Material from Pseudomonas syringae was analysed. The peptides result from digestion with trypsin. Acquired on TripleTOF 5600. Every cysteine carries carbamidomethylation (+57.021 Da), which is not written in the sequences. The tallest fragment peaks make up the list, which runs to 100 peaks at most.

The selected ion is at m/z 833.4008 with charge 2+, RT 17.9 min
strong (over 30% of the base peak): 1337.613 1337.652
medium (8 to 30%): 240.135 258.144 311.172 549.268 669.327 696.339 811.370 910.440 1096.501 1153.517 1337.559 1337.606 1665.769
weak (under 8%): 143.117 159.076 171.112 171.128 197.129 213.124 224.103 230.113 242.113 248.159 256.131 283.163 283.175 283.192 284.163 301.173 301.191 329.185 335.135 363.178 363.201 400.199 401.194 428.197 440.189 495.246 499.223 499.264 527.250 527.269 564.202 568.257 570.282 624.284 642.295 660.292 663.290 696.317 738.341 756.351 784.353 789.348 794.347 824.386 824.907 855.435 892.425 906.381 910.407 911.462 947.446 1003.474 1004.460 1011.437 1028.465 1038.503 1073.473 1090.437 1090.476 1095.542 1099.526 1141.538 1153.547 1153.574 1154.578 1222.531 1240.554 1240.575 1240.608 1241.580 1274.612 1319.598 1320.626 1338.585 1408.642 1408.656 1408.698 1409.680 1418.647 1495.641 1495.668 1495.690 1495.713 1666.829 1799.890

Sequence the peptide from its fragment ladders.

The precursor, m/z 833.4008 with charge state 2+, has neutral mass 1664.787 Da.

y-ion ladder, read starting at the C-terminus, from H2O plus a proton (19.018):
y2 248.159: +229.141 = a gap that could be K + T
y4 549.268: +301.109 = a gap that could be D + W
y5 696.339: +147.071 = F
y6 811.370: +115.031 = D
y7 910.440: +99.070 = V
y8 1096.501: +186.061 = W
y9 1153.517: +57.016 = G
y10 1240.554: +87.037 = S
y11 1337.613: +97.059 = P
y12 1408.656: +71.043 = A
y13 1495.690: +87.034 = S
MH+ exceeds the last y ion by 170.10, corresponding to a gap that could be A + V, or G + L/I

b ions: N-terminus first, starting mass one proton (1.007):
b2 171.112: +170.105 = a gap that could be A + V, or G + L/I
b3 258.144: +87.032 = S
b4 329.185: +71.041 = A
b ion 570.282: +241.097 = a stretch of undetermined residues
b ion 855.435: +285.153 = a gap that could be E + R, or V + W
b ion 1418.647: +563.212 = a stretch of undetermined residues
What remains between the final b ion and the whole peptide (MH+, less water)? 229.14 = a gap that could be K + T

Result: <170.105>SAPSGWVDF<301.109><229.141>, incomplete where a mass is shown.

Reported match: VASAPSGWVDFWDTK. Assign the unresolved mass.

170.105 = VA (calculated 170.106)
301.109 = WD (calculated 301.106)
229.141 = TK (calculated 229.143)
The whole peptide comes to 1664.783 Da, against 1664.787 measured.

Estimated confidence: high
Annotation: y11+ (1337.61); b3-H2O+ (240.14); y6+ (811.37); b4-H2O+ (311.17); y7+ (910.44); y9+ (1153.52); b3+ (258.14); y8+ (1096.50); y5+ (696.34); y4+ (549.27); y10+ (1240.55); b4+ (329.19); y2+ (248.16); b2+ (171.11); a2+ (143.12); y12-NH3++ (696.32); y13+ (1495.69); prec-H2O++ (824.39); y12+ (1408.66); y7-H2O+ (892.43); y10-H2O+ (1222.53); y11-H2O+ (1319.60); y6-NH3+ (794.35); b9+ (855.44); b7+ (570.28); int PSG-H2O (224.10); int AS (159.08); b13+ (1418.65); y9-H2O++ (568.26); b11-H2O+ (1099.53); int ASA (230.11); int PSG (242.11); int SAP (256.13)